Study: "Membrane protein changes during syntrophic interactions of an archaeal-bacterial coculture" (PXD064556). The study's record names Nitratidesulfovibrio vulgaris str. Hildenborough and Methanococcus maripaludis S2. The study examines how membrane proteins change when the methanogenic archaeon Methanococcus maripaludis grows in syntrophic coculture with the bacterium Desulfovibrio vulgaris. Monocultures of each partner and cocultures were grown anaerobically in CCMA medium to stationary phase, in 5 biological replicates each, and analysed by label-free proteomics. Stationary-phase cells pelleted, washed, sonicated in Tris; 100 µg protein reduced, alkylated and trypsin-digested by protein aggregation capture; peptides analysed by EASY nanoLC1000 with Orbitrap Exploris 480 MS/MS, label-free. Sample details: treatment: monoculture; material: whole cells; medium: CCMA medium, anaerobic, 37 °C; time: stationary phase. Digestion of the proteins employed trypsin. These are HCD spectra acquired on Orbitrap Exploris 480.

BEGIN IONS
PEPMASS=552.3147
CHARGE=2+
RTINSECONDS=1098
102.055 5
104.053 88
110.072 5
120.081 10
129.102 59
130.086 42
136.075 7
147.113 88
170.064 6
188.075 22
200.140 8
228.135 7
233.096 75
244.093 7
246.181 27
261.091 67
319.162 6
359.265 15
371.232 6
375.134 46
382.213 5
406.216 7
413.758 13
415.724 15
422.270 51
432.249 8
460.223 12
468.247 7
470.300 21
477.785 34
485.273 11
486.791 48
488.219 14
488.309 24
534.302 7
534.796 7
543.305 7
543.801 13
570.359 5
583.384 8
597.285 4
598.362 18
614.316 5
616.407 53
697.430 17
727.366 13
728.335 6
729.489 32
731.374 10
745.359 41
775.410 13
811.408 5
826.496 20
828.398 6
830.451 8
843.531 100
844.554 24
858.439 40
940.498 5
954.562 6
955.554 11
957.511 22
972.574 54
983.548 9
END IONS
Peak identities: y1+ +K (147.113), y2+ +V (246.181), y3+ +I (359.265), y4+ +E (488.309), y5+ +K (616.407), y6+ +L (729.489), y7+ +N (843.531), y7++ (422.270), y8+ +E (972.574), y8++ (486.791), b2+ +ME (261.091), b3+ +N (375.134), b4+ +L (488.219), b6+ +KE (745.359), b7+ +I (858.439), b8+ +V (957.511), y1-H2O+ (129.102), y1-NH3+ (130.086), y4-H2O+ (470.300), y7-NH3++ (413.758), y8-H2O+ (954.562), y8-NH3+ (955.554), y8-H2O++ (477.785), b6-NH3+ (728.335), a2+ (233.096), a4+ (460.223), a7+ (830.451), parent-H2O++ (543.305), parent-NH3++ (543.801), int. NL-CO (200.140), int. NL (228.135), int. EN (244.093), int. LKE (371.232), int. ENLK (485.273), imm. E (102.055), imm. M (104.053)
Interpretation: MENLKEIVK
Assignment confidence: 99%
Modifications: none; Precursor error: +8.3 ppm; Intensity explained: 81%; Bond coverage: 8 of 8; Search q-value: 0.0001; Protein: Conserved archaeal protein (MMP0270, Q6M0K0); Location: 1-9; Protein's organism: Methanococcus maripaludis; Observed mass: 1102.615 Da